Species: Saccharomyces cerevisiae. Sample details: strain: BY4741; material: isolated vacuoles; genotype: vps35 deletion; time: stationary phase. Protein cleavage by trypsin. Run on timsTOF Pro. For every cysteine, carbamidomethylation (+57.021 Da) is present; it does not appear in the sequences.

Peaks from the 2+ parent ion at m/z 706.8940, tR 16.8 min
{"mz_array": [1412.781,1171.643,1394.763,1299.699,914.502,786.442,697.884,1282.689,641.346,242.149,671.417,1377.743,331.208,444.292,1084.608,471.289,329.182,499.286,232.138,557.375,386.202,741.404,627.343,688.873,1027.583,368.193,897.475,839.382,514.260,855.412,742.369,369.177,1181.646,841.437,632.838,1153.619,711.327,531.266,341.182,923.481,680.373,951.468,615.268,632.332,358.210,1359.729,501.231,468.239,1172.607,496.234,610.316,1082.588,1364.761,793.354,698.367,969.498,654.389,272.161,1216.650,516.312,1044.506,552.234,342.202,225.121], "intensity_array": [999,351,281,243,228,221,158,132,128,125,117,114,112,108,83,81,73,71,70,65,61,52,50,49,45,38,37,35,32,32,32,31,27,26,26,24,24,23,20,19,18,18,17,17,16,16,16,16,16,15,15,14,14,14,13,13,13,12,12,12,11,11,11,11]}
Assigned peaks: 232.138 -> y2 +GR, 331.208 -> y3 +V, 444.292 -> y4 +L, 557.375 -> y5 +L, 671.417 -> y6 +N, 786.442 -> y7 +D, 914.502 -> y8 +Q, 1027.583 -> y9 +L, 1084.608 -> y10 +G, 1171.643 -> y11 +S, 1299.699 -> y12 +Q, 242.149 -> b2 +IQ, 329.182 -> b3 +S, 386.202 -> b4 +G, 499.286 -> b5 +L, 627.343 -> b6 +Q, 742.369 -> b7 +D, 969.498 -> b9 +NL, 1082.588 -> b10 +L, 1181.646 -> b11 +V, 654.389 -> y6-17, 897.475 -> y8-17, 1153.619 -> y11-18, 641.346 -> y12-18^2+, 225.121 -> b2-17, 368.193 -> b4-18, 369.177 -> b4-17, 610.316 -> b6-17, 839.382 -> b8-17, 358.210 -> a4, 471.289 -> a5, 697.884 -> precursor-18^2+, 1412.781 -> precursor
Putative IDs:
1) IQSGLQDNLLVGR (very strong, 99%)
Calculated monoisotopic mass: 1411.7783 Da
Precursor error: -3.5 ppm
Explained intensity: 77%
Species: Saccharomyces cerevisiae
Neutral mass: 1411.773 Da
Residues whose order the peaks leave open: G12-R13